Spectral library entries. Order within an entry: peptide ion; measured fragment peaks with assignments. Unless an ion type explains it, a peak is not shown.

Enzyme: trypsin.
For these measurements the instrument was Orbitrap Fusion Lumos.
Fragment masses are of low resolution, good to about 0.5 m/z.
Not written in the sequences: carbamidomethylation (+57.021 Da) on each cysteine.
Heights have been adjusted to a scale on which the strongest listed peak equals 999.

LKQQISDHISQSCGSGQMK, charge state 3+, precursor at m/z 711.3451
110.12/194 = immonium H
129.14/940 = y1-H2O+
147.10/136 = y1+
242.22/234 = b2+
278.11/99 = y2+
370.34/152 = b3+
481.18/159 = b4-NH3+
535.32/157 = y10++
607.18/301 = y6+
681.39/999 = b6-NH3+
767.42/101 = y7+
813.38/198 = b7+
837.33/104 = y8-NH3+
854.35/230 = y8+
855.28/50 = y8+ 13C
Confidence in the match: high, 99%